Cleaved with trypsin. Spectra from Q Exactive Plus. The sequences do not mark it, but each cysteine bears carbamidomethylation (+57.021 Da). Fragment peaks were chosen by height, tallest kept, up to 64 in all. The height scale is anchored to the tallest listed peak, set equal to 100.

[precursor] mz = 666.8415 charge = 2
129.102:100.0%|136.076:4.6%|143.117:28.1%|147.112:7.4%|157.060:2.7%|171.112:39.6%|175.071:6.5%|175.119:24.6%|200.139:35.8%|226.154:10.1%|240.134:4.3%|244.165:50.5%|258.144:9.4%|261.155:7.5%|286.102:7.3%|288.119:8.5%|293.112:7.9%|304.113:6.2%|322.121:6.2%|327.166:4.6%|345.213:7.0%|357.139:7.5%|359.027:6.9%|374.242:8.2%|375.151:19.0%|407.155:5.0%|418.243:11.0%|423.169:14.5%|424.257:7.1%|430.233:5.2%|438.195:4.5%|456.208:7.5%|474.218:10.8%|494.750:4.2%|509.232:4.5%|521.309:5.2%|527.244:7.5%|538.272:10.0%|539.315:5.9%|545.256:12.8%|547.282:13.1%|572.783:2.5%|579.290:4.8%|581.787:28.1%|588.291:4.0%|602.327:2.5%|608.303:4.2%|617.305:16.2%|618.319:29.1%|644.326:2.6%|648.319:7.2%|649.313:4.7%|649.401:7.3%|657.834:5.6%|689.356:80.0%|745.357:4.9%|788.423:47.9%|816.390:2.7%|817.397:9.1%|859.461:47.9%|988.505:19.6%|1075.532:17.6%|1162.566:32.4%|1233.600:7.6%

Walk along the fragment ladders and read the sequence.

A precursor at m/z 666.8415 with charge 2+ means a neutral mass of 1331.668 Da.

The y ladder begins at 19.018 (water plus a proton) and is read from the C-terminus:
y1 175.119: +156.101 = R
y3 418.243: +243.124 = perhaps D + K, or R + S (order unknown)
y4 547.282: +129.039 = E
y5 618.319: +71.037 = A
y6 689.356: +71.037 = A
y7 788.423: +99.067 = V
y8 859.461: +71.038 = A
y9 988.505: +129.044 = E
y10 1075.532: +87.027 = S
y11 1162.566: +87.034 = S
y12 1233.600: +71.034 = A
Interval from the last y ion to the full peptide (MH+): 99.08 = V

The b series goes from the N-terminus, and its starting value is a proton (1.007):
b2 171.112: +170.105 = perhaps A + V, or G + L/I (order unknown)
b3 258.144: +87.032 = S
b5 474.218: +216.074 = perhaps D + T, or E + S (order unknown)
b6 545.256: +71.038 = A
b7 644.326: +99.070 = V

What the steps support is VASSEAVAAE<gap 243.124>R; they leave the rest open.

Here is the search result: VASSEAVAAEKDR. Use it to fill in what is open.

- KD: calculated 243.122, observed 243.124
The whole peptide comes to 1331.668 Da, against 1331.668 measured.

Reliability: 99%
Fragment assignments: {"689.356": "y6+", "859.461": "y8+", "788.423": "y7+", "171.112": "b2+", "1162.566": "y11+", "618.319": "y5+", "143.117": "a2+", "581.787": "y11++", "175.119": "y1+", "988.505": "y9+", "375.151": "int(ASSE)", "1075.532": "y10+", "617.305": "y12++", "547.282": "y4+", "545.256": "b6+", "418.243": "y3+", "474.218": "b5+", "538.272": "y10++", "258.144": "b3+", "288.119": "int(SEA)", "1233.600": "y12+", "527.244": "b6-H2O+", "456.208": "b5-H2O+", "286.102": "int(SSE-H2O)", "175.071": "int(SS)", "304.113": "int(SSE)", "657.834": "p-H2O++", "430.233": "y8++", "327.166": "b4-H2O+", "240.134": "b3-H2O+", "494.750": "y9++", "608.303": "y12-H2O++", "157.060": "int(SS-H2O)", "644.326": "b7+", "572.783": "y11-H2O++"}